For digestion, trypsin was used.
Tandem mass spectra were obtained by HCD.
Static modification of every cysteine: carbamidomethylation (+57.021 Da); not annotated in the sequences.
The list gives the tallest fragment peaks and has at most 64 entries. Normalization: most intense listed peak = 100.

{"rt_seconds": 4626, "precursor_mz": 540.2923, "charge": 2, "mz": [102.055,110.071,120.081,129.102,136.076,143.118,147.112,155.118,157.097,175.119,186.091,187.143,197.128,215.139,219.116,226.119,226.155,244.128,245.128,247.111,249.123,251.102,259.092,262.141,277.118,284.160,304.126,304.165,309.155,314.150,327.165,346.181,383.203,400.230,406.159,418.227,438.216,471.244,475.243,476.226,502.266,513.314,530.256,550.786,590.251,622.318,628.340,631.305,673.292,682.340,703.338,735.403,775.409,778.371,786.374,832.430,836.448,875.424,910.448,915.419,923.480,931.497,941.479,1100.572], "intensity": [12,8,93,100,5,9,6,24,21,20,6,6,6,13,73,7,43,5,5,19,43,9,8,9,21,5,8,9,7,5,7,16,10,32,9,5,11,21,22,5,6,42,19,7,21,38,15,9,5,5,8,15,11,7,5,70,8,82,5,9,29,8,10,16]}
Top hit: GVSTIFGGVDK [high]
Modified residues: none; Formula: C48H78N12O16; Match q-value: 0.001; Precursor neutral mass: 1078.570 Da; Specificity: one end was not made by the enzyme
Marked peaks: 120.081 -> Imm-F; 129.102 -> a2; 147.112 -> y1; 157.097 -> b2; 226.119 -> b3-H2O; 244.128 -> b3; 262.141 -> y2; 327.165 -> b4-H2O; 418.227 -> y4; 622.318 -> y6; 735.403 -> y7; 836.448 -> y8; 923.480 -> y9